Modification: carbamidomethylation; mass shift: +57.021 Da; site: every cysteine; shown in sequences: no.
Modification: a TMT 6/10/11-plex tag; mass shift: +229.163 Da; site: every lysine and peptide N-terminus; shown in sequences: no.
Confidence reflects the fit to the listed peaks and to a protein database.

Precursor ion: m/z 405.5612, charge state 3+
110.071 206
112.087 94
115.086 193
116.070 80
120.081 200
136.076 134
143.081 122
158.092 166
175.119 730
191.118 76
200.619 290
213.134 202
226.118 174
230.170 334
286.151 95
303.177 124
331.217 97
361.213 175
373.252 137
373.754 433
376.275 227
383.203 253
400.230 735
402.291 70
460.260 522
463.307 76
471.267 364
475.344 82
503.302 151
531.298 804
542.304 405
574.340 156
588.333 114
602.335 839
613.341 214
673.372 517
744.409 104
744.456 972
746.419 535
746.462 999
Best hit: TEAAAAAPQR
Estimated confidence: high
Competing matches: n/a
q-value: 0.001 | Protein match: BAG family molecular chaperone regulator 3 (BAG3, O95817) | Organism: Homo sapiens | Measured neutral mass: 1213.662 Da | Order not fixed by the main ion series: none
Identified fragments:
602.335: b4
531.298: b3
400.230: y3
175.119: y1
460.260: b2
673.372: b5
542.304: y5
471.267: y4
230.170: whole tag
200.619: y3^2
383.203: y3-NH3
613.341: y6
115.086: AA-CO internal
226.118: PQ internal
158.092: y1-NH3
574.340: a4
503.302: a3
303.177: y2
143.081: AA internal
744.409: b6
331.217: b1
286.151: y2-NH3
112.087: Imm-R-NH3

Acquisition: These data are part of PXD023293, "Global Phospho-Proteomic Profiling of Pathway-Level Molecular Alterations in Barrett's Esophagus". Sample source (organism): Homo sapiens. The sample: material: esophageal biopsy; multiplexed: Barrett's esophagus, paired adjacent normal and non-Barrett's control biopsies. Proteolytic enzyme: trypsin. Tandem mass spectra were obtained on Q Exactive HF-X. Multiply charged fragments may be listed at their singly charged m/z, since the data were charge-deconvoluted.